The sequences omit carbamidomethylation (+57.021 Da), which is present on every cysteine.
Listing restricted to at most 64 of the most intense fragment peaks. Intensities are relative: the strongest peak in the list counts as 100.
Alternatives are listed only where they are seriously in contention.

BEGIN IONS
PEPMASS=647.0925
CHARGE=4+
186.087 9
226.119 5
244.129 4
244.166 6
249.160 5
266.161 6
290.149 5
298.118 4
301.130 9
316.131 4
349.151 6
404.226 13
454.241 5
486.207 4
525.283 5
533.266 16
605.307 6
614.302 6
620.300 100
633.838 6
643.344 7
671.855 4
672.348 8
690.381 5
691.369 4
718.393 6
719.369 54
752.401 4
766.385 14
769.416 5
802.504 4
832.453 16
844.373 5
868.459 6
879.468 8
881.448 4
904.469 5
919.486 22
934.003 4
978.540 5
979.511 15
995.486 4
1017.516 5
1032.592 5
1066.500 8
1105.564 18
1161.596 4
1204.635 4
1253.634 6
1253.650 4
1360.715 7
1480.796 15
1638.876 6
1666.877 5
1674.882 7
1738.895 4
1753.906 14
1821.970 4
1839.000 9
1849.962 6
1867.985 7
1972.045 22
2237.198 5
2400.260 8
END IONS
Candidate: NAYHKPSINLDKVWSLVSEQTR
Match confidence: 0.99
Formula: C115H181N33O35
Explained intensity: 65%
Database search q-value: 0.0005
Taxon: Nematostella vectensis
Neutral mass: 2584.341 Da
Order taken from the database: N1-A2, P6-I8, N9-D11, Q20-R22
Peaks accounted for: 186.087 (b2) | 244.129 (DK internal) | 266.161 (HK internal) | 301.130 (YH internal) | 349.151 (b3) | 404.226 (y3) | 486.207 (b4) | 533.266 (y4) | 614.302 (b5) | 620.300 (y5) | 691.369 (b12++) | 719.369 (y6) | 832.453 (y7) | 868.459 (b15-H2O++) | 919.486 (y8) | 934.003 (b16++) | 1105.564 (y9) | 1204.635 (y10) | 1253.634 (b11) | 1480.796 (b13) | 1638.876 (a14) | 1666.877 (b14) | 1674.882 (y14) | 1753.906 (b15) | 1849.962 (b16-NH3) | 1972.045 (y17) | 2237.198 (y19) | 2400.260 (y20)

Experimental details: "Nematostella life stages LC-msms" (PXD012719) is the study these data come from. organism=Nematostella vectensis. Cleaved with trypsin. Analysis was carried out on Q Exactive. Processing: isotope clusters collapsed and converted to charge 1; other peaks left as measured.